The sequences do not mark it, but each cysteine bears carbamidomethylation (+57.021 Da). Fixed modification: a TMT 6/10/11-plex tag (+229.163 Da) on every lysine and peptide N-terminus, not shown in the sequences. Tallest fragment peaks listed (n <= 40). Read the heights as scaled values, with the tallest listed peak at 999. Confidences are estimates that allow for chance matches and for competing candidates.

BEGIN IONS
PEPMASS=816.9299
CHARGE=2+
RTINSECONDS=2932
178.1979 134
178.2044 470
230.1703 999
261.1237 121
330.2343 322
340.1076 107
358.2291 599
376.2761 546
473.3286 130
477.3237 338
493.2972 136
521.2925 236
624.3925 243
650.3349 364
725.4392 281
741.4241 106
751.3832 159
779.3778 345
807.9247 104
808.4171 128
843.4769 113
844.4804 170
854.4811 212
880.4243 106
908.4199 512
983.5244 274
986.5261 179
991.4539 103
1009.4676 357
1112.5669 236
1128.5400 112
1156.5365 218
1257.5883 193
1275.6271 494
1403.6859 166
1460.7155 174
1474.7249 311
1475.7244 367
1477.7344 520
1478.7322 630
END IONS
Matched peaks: 376.2761 = y1 +K | 477.3237 = y2 +T | 624.3925 = y3 +F | 725.4392 = y4 +T | 854.4811 = y5 +E | 983.5244 = y6 +E | 1112.5669 = y7 +E | 1275.6271 = y8 +Y | 358.2291 = b1 +Q | 521.2925 = b2 +Y | 650.3349 = b3 +E | 779.3778 = b4 +E | 908.4199 = b5 +E | 1009.4676 = b6 +T | 1156.5365 = b7 +F | 1257.5883 = b8 +T | 991.4539 = b6-H2O | 330.2343 = a1 | 493.2972 = a2 | 751.3832 = a4 | 880.4243 = a5 | 1128.5400 = a7 | 807.9247 = precursor-H2O²⁺ | 808.4171 = precursor-NH3²⁺ | 230.1703 = whole tag
Sequences that fit: {"QYEEETFTK": "99%"}
Mods: only the fixed ones
Mass error: +0.2 ppm
Bond coverage: 8 of 8
Neutral mass: 1631.845 Da

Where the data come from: The sample originates from Mus musculus. Recorded for this sample: run type: fraction series; material: liver; genotype: Hlcs floxed; time: 24 h fasted; tmt mix: eGFP-injected control and iCre-injected Hlcs liver knockout; fraction: 19. The protease used was trypsin. Measured on Orbitrap Fusion Lumos (HCD).